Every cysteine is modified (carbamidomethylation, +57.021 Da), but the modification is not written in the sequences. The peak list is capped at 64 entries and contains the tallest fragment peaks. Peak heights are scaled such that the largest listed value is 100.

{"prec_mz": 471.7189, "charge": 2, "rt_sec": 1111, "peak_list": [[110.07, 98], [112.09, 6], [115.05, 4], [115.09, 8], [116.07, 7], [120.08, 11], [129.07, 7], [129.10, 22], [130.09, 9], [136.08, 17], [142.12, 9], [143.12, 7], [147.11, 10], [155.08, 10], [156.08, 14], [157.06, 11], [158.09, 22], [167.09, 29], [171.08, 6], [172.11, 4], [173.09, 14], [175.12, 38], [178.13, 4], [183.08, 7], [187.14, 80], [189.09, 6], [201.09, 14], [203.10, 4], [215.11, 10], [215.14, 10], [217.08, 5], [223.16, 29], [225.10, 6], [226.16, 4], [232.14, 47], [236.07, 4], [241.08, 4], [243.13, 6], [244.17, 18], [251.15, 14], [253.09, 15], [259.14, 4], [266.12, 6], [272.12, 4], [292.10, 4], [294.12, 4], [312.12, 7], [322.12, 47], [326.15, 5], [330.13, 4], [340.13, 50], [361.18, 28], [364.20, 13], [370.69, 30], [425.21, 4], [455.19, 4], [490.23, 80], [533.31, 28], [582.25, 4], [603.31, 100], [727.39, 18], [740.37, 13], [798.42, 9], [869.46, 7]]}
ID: SDHIEEGR
Probability correct: 99%
Modifications: none
Molecular formula: C37H59N13O16
Explained intensity: 58%
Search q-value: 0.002
Measured neutral mass: 941.423 Da
Peptide ends: one end was not made by the enzyme
Residues whose order the peaks leave open: S1-D2
Fragment ions:
603.31,y5
110.07,immonium H
490.23,y4
340.13,b3
232.14,y2
322.12,b3-H2O
175.12,y1
370.69,y6++
223.16,int HI-CO
361.18,y3
158.09,y1-NH3
253.09,int DH
251.15,int HI
740.37,y6
215.14,int IE-CO
215.11,y2-NH3
112.09,immonium R-NH3
243.13,int IE
225.10,int DH-CO
582.25,b5

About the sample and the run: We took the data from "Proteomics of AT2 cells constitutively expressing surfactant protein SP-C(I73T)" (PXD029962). Sampled organism(s): Mus musculus. Sample details: strain: C57BL/6J; material: isolated lung alveolar type 2 cells; genotype: Sftpc I73T knock-in with Emc3 deletion in AT2 cells (I73T/CreERT;Emc3 flox/flox). The sample was digested using trypsin. Run on Q Exactive HF, fragmented with HCD.